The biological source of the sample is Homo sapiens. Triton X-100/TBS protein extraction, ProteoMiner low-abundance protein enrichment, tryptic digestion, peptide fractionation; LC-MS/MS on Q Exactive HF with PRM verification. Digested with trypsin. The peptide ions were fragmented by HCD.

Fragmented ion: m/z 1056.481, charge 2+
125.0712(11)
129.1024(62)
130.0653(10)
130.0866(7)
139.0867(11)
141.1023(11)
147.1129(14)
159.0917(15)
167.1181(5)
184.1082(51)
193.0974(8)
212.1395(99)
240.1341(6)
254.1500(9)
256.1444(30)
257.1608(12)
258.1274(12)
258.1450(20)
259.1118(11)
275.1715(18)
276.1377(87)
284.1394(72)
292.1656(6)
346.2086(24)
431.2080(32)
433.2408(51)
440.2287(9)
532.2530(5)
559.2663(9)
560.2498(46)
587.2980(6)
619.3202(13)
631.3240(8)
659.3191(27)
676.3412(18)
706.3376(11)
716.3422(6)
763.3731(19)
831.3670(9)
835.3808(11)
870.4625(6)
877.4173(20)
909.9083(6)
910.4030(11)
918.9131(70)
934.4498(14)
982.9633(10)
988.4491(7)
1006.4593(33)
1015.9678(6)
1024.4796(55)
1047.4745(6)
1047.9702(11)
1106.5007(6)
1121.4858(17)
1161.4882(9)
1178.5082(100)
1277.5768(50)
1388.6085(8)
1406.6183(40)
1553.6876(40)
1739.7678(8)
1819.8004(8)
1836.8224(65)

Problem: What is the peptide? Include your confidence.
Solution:
1. M[Oxidation]KPWFEVGDENSGWSAQK, probability 0.99

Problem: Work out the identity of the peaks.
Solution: y1 at 147.1129, y2 at 275.1715, y3 at 346.2086, y4 at 433.2408, y5 at 619.3202, y6 at 676.3412, y7 at 763.3731, y8 at 877.4173, y9 at 1006.4593, y10 at 1121.4858, y11 at 1178.5082, y12 at 1277.5768, y13 at 1406.6183, y14 at 1553.6876, y15 at 1739.7678, y16 at 1836.8224, y16^2+ at 918.9131, y17^2+ at 982.9633, b2 at 276.1377, b4 at 559.2663, b5 at 706.3376, b6 at 835.3808, b7 at 934.4498, b9 at 1106.5007, y1-H2O at 129.1024, y1-NH3 at 130.0866, y2-H2O at 257.1608, y2-NH3 at 258.1450, y6-NH3 at 659.3191, y9-H2O at 988.4491, y11-NH3 at 1161.4882, y13-H2O at 1388.6085, y16-H2O^2+ at 909.9083, b2-CH4SO at 212.1395, b2-H2O at 258.1274, b2-NH3 at 259.1118, p-CH4SO^2+ at 1024.4796, p-H2O^2+ at 1047.4745, p-NH3^2+ at 1047.9702, internal PW-CO at 256.1444, internal PW at 284.1394, internal PWF at 431.2080, internal PWFE at 560.2498, internal PWFEVG at 716.3422, immonium W at 159.0917, y16-H2O^2+ iso1 at 910.4030

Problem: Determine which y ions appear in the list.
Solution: y1, y2, y3, y4, y5, y6, y7, y8, y9, y10, y11, y12, y13, y14, y15, y16 and y17.

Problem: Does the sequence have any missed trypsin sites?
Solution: None.

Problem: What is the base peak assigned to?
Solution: m/z 1178.5082 is y11: the last 11 residues (GDENSGWSAQK), charge 1+.